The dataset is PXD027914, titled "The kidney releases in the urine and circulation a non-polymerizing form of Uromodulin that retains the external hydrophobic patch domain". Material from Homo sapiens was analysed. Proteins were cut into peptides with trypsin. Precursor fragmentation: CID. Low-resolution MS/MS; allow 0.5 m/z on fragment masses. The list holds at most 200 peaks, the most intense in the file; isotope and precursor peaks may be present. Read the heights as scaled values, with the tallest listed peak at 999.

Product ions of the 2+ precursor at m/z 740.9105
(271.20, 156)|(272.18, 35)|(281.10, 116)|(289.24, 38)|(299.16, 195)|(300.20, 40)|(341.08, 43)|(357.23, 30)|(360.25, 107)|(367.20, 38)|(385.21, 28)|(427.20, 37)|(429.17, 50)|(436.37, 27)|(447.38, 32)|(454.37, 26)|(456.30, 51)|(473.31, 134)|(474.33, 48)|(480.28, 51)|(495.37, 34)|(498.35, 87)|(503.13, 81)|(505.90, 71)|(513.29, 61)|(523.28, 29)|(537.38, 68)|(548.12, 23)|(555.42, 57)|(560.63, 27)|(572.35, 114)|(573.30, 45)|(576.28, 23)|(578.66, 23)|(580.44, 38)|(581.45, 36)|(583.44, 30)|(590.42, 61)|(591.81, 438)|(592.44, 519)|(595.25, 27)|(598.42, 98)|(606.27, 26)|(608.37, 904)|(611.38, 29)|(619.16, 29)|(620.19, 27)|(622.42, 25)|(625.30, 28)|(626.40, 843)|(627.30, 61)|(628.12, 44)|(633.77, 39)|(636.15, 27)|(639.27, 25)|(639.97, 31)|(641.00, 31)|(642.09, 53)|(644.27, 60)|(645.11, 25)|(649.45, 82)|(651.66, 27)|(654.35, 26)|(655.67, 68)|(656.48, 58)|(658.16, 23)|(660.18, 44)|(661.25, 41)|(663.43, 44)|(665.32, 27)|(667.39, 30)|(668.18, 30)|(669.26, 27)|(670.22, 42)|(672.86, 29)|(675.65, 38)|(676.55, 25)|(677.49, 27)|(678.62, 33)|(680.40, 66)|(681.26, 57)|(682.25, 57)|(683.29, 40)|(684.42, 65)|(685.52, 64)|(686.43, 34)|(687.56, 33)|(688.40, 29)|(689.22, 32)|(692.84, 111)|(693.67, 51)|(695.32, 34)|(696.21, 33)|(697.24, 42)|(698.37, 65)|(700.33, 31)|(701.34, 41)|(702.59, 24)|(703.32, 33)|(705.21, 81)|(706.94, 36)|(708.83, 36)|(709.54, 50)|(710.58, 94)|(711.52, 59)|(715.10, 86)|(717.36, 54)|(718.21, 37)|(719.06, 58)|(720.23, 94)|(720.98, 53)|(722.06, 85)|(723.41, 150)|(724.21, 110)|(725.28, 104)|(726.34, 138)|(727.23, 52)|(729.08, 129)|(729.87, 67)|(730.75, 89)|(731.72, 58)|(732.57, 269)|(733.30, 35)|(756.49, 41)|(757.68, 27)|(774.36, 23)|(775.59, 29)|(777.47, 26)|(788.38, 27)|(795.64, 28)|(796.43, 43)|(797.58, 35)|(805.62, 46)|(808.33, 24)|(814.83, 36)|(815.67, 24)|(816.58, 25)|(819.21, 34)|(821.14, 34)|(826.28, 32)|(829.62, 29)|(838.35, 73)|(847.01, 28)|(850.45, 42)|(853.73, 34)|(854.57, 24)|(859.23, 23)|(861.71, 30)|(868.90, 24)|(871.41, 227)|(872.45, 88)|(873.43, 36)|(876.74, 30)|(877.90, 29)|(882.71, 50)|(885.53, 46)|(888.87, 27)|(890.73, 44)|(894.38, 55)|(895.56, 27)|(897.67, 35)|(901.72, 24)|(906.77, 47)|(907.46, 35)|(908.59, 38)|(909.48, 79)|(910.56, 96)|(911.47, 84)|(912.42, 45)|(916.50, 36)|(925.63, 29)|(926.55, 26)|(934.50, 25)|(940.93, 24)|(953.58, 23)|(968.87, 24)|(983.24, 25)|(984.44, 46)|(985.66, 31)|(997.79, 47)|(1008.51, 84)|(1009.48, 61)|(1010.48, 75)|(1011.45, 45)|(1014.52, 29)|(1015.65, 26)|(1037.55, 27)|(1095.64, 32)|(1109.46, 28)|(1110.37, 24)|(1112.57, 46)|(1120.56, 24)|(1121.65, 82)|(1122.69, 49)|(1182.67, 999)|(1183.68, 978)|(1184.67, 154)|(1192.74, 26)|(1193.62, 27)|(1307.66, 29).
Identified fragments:
- 289.24: y2+ +NR
- 360.25: y3+ +A
- 473.31: y4+ +L
- 572.35: y5+ +V
- 756.49: y7+ +AI
- 885.53: y8+ +E
- 1014.52: y9+ +E
- 1182.67: y11+ +PA
- 591.81: y11++
- 299.16: b4+
- 796.43: b9+
- 909.48: b10+ +I
- 1008.51: b11+ +V
- 1121.65: b12+ +L
- 1192.74: b13+ +A
- 281.10: b4-H2O+
- 271.20: a4+ or y2-H2O+
- 474.33: y4+ iso1
- 573.30: y5+ iso1
- 1009.48: b11+ iso1
- 1122.69: b12+ iso1
Candidate peptides:
* AAGVPAEEAIVLANR (0.99)
PTMs: none
Monoisotopic mass: 1479.8045 Da
Precursor mass error: +1.3 ppm
Explained intensity: 20%
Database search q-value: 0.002
Species: Homo sapiens
Order taken from the database: A1-V4, P5-A6, N14-R15